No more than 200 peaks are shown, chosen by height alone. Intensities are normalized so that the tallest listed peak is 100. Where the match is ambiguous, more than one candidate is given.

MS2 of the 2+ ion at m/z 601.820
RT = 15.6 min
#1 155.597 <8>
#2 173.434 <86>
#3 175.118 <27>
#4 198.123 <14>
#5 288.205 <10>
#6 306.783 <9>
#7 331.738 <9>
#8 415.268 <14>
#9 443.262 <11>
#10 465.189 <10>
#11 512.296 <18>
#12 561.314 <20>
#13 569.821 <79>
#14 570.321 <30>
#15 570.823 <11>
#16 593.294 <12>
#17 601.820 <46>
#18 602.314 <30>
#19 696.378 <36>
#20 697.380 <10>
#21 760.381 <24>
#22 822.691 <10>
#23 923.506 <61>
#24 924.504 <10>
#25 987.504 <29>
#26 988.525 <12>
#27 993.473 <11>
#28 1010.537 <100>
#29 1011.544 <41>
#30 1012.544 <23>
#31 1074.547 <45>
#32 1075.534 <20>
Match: KSGGITM[Oxidation]SHLR, very high, 99%
Modifications: oxidation on M7; Calculated mass: 1201.6237 Da; Bond coverage: 6 of 10; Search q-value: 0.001; Species: Clostridioides difficile; Precursor neutral mass: 1201.625 Da; Residues the ladder does not order: G3-I5, T6-M7, S8-H9
Ions assigned:
175.118,y1+
198.123,b2-H2O+
288.205,y2+
415.268,a5+
443.262,b5+
512.296,y4+
569.821,p-CH4SO++
570.321,p-CH4SO++ isotope
570.823,p-CH4SO++ 2nd isotope
601.820,p++
696.378,y6-CH4SO+
697.380,y6-CH4SO+ isotope
760.381,y6+
923.506,y9-CH4SO+
924.504,y9-CH4SO+ isotope
987.504,y9+
1010.537,y10-CH4SO+
1011.544,y10-CH4SO+ isotope
1012.544,y10-CH4SO+ 2nd isotope
1074.547,y10+

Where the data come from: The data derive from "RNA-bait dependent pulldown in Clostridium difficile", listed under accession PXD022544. The sample was prepared from Clostridioides difficile 630. RNA-binding proteins of Clostridium difficile strain 630 were captured from cell lysate with biotinylated bait RNAs on streptavidin beads and identified by mass spectrometry. Bait RNAs coupled to adaptor-biotin streptavidin Dynabeads M-270; lysate applied, washed, eluted with LDS sample buffer; LC-MS/MS on Orbitrap Fusion. Sample details: strain: 630; material: cell lysate; extract: RNA-bait pull-down eluate (streptavidin beads). Protein cleavage by trypsin. Acquired on Orbitrap Fusion with HCD.